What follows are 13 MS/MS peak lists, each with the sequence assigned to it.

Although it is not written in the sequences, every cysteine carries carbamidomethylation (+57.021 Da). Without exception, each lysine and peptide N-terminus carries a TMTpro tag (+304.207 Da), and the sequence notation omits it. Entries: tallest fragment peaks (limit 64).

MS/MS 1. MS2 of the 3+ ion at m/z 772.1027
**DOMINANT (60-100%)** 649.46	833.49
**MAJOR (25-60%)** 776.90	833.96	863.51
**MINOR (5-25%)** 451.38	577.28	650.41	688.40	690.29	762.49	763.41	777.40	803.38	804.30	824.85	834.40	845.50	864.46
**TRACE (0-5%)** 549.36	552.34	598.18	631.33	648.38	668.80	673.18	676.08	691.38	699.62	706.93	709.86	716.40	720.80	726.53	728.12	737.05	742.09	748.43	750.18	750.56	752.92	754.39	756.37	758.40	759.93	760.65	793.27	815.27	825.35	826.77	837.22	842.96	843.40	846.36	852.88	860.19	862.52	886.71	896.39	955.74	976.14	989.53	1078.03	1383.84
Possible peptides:
- ESGATIPSFMNIIPTK (90%)
Peak identities: 649.46 y3, 833.49 y12²⁺ or b13²⁺, 863.51 b6, 776.90 b12²⁺, 650.41 y3 iso1, 864.46 b6 iso1, 451.38 y1, 762.49 y4, 763.41 y4 iso1, 845.50 b6-H2O, 552.34 y2, 726.53 y10²⁺, 750.56 b5

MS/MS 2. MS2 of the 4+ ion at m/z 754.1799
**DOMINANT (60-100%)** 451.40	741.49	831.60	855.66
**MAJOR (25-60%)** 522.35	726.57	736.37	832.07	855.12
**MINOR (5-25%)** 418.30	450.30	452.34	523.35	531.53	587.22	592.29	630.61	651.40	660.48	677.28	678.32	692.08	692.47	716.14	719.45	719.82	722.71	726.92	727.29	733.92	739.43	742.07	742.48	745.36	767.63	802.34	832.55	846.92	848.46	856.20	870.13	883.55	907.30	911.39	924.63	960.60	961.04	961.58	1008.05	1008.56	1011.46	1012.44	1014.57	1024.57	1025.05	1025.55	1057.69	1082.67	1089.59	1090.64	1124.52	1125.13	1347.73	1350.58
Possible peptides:
- AASGYPVKVPLEVQEADEAK (99%)
Peak identities: 741.49 b9²⁺, 451.40 y1, 522.35 y2, 736.37 b5-H2O, 452.34 y1 iso1, 1025.05 b14²⁺, 961.04 b13²⁺, 523.35 y2 iso1, 692.08 b8²⁺, 911.39 b12²⁺, 1089.59 b15²⁺, 1125.13 b16²⁺, 651.40 y3, 846.92 b11²⁺

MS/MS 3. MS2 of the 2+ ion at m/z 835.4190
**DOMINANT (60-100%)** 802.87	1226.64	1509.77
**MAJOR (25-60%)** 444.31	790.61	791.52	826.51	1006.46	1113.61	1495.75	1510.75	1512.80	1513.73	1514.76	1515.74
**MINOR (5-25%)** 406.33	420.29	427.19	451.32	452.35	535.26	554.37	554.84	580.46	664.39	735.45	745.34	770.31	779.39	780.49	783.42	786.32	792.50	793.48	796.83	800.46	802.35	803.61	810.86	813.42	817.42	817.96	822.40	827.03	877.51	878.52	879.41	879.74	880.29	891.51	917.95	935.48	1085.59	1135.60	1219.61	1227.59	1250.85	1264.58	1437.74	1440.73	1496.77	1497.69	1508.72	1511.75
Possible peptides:
- TEEASSGFLPGDR (99%)
Peak identities: 1226.64 b9, 826.51 p-H2O²⁺, 1495.75 b12, 1113.61 b8, 1006.46 y10, 444.31 y4, 935.48 y9, 1496.77 b12 iso1, 1135.60 y11, 664.39 b3, 1227.59 b9 iso1, 1264.58 y12, 735.45 b4, 427.19 y4-NH3, 891.51 b6-H2O, 406.33 b1, 535.26 b2, 822.40 b5, 1085.59 a8

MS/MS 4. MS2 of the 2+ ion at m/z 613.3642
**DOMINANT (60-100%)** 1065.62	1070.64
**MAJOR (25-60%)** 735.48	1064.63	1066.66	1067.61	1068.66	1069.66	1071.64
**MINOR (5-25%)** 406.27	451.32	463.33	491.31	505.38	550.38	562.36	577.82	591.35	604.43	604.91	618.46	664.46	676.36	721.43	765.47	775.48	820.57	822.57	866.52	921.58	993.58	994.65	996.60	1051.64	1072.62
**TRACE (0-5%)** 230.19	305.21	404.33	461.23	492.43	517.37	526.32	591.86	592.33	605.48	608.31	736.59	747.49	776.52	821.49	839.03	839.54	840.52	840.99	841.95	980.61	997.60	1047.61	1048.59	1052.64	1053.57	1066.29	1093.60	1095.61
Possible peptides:
- TVLFTNAR (90%)
Peak identities: 604.43 p-H2O²⁺, 591.35 y5-NH3, 505.38 b2, 765.47 b4, 618.46 b3, 1051.64 b7, 820.57 y7, 721.43 y6, 406.27 b1, 866.52 b5, 1052.64 b7 iso1, 980.61 b6, 608.31 y5, 747.49 b4-H2O, 461.23 y4, 821.49 y7 iso1

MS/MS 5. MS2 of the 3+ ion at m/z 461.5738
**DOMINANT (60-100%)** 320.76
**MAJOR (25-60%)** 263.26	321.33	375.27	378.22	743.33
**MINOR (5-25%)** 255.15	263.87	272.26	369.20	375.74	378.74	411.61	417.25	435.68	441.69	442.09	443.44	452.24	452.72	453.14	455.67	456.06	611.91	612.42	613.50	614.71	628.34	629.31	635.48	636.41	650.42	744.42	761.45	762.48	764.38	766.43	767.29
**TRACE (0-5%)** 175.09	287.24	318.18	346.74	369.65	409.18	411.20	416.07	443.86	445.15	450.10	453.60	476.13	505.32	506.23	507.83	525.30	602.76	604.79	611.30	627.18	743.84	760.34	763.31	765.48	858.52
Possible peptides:
- HADDDRPPR (99%)
Peak identities: 320.76 y5²⁺, 743.33 b4, 263.26 y4²⁺, 378.22 y6²⁺, 455.67 p-H2O³⁺, 628.34 b3, 442.09 b1, 369.20 y3, 272.26 y2, 435.68 y7²⁺, 629.31 b3 iso1, 175.09 y1, 858.52 b5, 525.30 y4, 507.83 b6²⁺, 604.79 b8²⁺

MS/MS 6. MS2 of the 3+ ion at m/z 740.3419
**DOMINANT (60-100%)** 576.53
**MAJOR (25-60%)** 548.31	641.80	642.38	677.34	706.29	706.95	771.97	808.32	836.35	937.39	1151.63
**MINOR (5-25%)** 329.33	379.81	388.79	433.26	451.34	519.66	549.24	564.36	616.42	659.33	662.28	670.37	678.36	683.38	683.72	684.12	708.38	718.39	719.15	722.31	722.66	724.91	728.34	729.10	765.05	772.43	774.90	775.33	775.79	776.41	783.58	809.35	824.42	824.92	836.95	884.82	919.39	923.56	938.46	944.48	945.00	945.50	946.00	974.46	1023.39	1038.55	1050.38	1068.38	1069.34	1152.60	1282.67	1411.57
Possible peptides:
- GVESVFDIMEMEDEER (99%)
Peak identities: 576.53 b8²⁺, 706.29 b10²⁺, 641.80 b9²⁺, 677.34 b4 or y5, 548.31 y4, 937.39 y7, 808.32 y6, 1151.63 b8, 771.97 y12²⁺ or b11²⁺, 836.35 b12²⁺, 1068.38 y8, 1038.55 b7, 776.41 b5, 1023.39 b15²⁺, 1152.60 b8 iso1, 809.35 y6 iso1, 1282.67 b9, 722.31 y11²⁺, 659.33 b4-H2O or y5-H2O, 919.39 y7-H2O, 433.26 y3, 1069.34 y8 iso1, 938.46 y7 iso1, 549.24 y4 iso1, 884.82 b13-H2O²⁺, 1050.38 y8-H2O, 1411.57 b10, 923.56 b6

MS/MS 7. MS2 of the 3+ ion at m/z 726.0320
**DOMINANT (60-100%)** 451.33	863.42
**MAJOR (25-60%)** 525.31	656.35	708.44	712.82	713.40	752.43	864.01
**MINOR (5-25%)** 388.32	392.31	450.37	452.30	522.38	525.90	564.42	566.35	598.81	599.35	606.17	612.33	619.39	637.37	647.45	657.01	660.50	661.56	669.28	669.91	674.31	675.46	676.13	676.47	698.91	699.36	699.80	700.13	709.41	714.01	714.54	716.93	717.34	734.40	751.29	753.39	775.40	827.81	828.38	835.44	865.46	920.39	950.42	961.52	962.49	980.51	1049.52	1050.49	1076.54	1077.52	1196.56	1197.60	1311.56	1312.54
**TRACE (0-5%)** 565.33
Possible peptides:
- SPWCDVFDIDDAK (99%)
Peak identities: 451.33 y1, 863.42 b12²⁺, 712.82 b9²⁺, 752.43 y4, 525.31 b6²⁺, 656.35 b8²⁺, 522.38 y2, 598.81 b7²⁺, 637.37 y3, 1049.52 b6, 452.30 y1 iso1, 1311.56 b8, 751.29 y10²⁺, 392.31 b1, 1196.56 b7, 827.81 b11²⁺, 753.39 y4 iso1, 675.46 b3, 980.51 y6, 564.42 y7²⁺, 734.40 y4-H2O, 1050.49 b6 iso1, 1312.54 b8 iso1, 950.42 b5, 619.39 y3-H2O, 865.46 y5, 835.44 b4, 962.49 y6-H2O, 1197.60 b7 iso1

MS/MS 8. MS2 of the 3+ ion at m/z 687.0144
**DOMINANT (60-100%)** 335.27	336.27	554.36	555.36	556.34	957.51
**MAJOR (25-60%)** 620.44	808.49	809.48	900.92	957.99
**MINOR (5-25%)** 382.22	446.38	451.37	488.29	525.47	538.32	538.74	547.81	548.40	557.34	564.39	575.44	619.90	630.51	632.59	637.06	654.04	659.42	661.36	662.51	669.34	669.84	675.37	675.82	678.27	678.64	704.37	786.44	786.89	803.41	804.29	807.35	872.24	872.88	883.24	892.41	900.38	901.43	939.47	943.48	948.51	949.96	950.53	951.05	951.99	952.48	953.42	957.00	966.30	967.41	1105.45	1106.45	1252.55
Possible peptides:
- IGWFPSTYVEEEGIQ (90%)
Peak identities: 808.49 b4, 900.92 b13²⁺, 669.34 b9-H2O²⁺, 803.41 y7, 957.00 b14²⁺, 678.64 b9²⁺, 661.36 b3, 872.24 b12²⁺, 619.90 b8-H2O²⁺, 704.37 y6, 786.44 y7-NH3, 538.32 b7-H2O²⁺, 804.29 y7 iso1, 807.35 b11²⁺, 446.38 y4, 575.44 y5, 966.30 y8

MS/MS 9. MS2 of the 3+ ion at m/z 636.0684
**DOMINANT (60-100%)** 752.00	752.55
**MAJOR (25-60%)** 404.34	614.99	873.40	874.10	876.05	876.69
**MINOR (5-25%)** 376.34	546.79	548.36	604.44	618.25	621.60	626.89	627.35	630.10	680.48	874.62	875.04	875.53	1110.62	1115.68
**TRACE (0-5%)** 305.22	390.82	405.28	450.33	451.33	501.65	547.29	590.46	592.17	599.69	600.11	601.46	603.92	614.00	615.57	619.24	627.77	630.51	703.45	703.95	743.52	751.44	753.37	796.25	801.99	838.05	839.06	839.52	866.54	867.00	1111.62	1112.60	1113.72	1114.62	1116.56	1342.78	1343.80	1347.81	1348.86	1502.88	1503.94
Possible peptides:
- VPPTVTSTVLKR (85%)
Peak identities: 752.00 y11²⁺, 404.34 b1, 376.34 a1, 604.44 y8²⁺, 866.54 b11²⁺, 405.28 b1 iso1, 1502.88 y11, 1503.94 y11 iso1, 450.33 b6²⁺, 590.46 y2-NH3

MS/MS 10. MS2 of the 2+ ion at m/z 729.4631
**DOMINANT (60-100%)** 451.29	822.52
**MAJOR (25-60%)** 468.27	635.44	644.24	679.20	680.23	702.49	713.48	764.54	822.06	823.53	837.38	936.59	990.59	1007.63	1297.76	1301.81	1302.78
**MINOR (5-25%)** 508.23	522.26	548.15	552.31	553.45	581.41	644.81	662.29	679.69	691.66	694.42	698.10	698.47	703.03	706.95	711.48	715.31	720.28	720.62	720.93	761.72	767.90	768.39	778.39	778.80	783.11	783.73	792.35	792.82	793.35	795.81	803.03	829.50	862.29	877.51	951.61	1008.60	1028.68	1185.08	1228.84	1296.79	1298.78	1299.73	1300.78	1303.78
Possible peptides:
- YLIEIAK (99%)
Peak identities: 451.29 y1, 990.59 y6, 468.27 b1, 635.44 y3, 1007.63 b6, 764.54 y4, 936.59 b5, 1008.60 b6 iso1, 581.41 b2, 694.42 b3, 877.51 y5, 522.26 y2, 720.62 p-H2O²⁺

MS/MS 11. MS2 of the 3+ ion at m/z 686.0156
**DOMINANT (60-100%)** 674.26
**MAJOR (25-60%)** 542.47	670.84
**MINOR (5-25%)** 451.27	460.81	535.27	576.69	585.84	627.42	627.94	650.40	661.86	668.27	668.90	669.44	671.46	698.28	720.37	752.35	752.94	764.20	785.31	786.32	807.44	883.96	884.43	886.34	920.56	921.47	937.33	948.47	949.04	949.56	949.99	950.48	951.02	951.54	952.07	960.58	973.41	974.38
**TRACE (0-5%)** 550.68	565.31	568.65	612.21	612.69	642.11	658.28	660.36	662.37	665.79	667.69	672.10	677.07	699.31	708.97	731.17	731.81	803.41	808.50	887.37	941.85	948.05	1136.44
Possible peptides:
- ILEFLYSTSYNMDR (90%)
Peak identities: 542.47 b6²⁺, 670.84 b9-H2O²⁺, 627.42 b8-H2O²⁺, 698.28 y5, 920.56 b5, 973.41 y8, 785.31 y6, 535.27 y4, 886.34 y7, 585.84 b7²⁺, 883.96 b12²⁺, 752.35 b10-H2O²⁺, 807.44 b4, 974.38 y8 iso1, 921.47 b5 iso1, 786.32 y6 iso1, 808.50 b4 iso1, 699.31 y5 iso1, 887.37 y7 iso1, 1136.44 y9, 660.36 b3

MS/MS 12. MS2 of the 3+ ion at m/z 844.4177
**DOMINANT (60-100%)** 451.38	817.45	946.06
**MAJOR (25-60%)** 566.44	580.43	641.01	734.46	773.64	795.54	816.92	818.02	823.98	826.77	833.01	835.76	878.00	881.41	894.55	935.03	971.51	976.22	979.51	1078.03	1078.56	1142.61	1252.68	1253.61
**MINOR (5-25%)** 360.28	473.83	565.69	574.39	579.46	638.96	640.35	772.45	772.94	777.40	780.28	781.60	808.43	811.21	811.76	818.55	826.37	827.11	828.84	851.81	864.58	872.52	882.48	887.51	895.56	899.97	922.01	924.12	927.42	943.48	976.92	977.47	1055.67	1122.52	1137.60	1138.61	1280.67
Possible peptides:
- VYEVVNEDPETAFCTLANR (90%)
Peak identities: 816.92 b12-H2O²⁺, 881.41 y7, 795.54 b4, 979.51 b14²⁺, 734.46 y6, 1252.68 b8, 894.55 b5, 640.35 y11²⁺, 882.48 y7 iso1, 1137.60 b7, 360.28 y3, 777.40 b4-H2O, 781.60 b11-H2O²⁺, 574.39 y5

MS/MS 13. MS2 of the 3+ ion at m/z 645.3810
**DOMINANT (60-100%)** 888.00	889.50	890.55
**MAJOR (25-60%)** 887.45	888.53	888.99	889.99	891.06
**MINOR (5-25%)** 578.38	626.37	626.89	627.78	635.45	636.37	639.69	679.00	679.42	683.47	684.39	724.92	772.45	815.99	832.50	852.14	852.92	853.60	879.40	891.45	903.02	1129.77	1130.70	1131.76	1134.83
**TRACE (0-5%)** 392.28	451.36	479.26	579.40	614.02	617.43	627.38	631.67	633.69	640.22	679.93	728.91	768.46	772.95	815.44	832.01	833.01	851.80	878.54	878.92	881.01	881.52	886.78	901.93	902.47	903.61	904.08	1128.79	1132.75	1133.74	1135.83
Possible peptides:
- SSVGPSKPVSQPR (90%)
Peak identities: 626.37 b7²⁺, 639.69 p-H2O³⁺, 683.47 y6, 772.45 y12²⁺, 635.45 b4, 578.38 b3, 679.00 y10²⁺, 479.26 b2, 392.28 b1, 451.36 a2, 579.40 b3 iso1

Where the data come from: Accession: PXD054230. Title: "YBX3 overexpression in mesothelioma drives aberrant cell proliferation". Sample source (organism): Homo sapiens. Sample conditions: material: cultured cells; mixed conditions: mesothelioma patient-derived cell lines 7T, 8T, 13T and healthy primary control cells. The protease used was trypsin. Fragmentation by CID; spectra measured on Orbitrap Fusion Lumos. The fragment scans are low resolution (about ±0.5 m/z).